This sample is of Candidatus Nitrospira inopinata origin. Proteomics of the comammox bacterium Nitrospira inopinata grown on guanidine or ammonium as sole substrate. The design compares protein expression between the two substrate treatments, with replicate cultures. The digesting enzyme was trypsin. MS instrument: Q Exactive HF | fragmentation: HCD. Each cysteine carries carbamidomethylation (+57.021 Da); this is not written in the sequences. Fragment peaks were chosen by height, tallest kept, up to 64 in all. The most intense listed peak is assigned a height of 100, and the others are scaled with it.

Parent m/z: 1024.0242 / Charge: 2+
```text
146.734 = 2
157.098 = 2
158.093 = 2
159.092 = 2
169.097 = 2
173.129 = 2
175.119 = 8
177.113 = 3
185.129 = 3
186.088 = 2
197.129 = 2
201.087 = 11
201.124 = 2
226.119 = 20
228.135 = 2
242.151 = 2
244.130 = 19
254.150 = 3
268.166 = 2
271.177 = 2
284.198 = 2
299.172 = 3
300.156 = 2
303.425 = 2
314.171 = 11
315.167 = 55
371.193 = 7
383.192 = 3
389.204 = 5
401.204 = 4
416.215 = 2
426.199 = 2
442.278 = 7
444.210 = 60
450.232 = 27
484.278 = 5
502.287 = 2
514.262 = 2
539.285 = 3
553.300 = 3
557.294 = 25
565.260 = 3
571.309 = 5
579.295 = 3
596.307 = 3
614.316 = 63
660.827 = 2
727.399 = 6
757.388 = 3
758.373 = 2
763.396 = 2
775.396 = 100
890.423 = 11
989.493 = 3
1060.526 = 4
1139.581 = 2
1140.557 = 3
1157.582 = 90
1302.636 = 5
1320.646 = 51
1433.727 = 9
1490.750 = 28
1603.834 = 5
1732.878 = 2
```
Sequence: (+43.01)-SLAELGIYPAVDPLDSTSR - highly likely
Formula: C89H143N23O32
Calculated monoisotopic mass: 2046.0269 Da
Error: +3.4 ppm
Explained intensity: 91%
Bonds covered: 14 of 18
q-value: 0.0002
Observed mass: 2046.034 Da
Assignments:
  775.396 y7
  1157.582 y11
  614.316 b6
  444.210 b4
  315.167 b3
  1320.646 y12
  1490.750 y14
  450.232 y4
  557.294 b5
  226.119 b2-H2O
  244.130 b2
  890.423 y8
  201.087 internal AE
  314.171 internal LAE
  1433.727 y13
  175.119 y1
  371.193 internal AELG
  727.399 b7
  1302.636 y12-H2O
  1603.834 y15
  1060.526 y10
  539.285 b5-H2O
  579.295 y11++
  989.493 y9
  383.192 internal PAVD
  185.129 internal LA
  757.388 y7-H2O
  596.307 b6-H2O
  565.260 y5
  1140.557 y11-NH3
  426.199 b4-H2O
  300.156 internal ELG
  169.097 internal PA
  758.373 y7-NH3
  268.166 internal PAV
  1139.581 y11-H2O
  284.198 internal LGI
  660.827 y12++
  416.215 a4
  1732.878 y16
  158.093 y1-NH3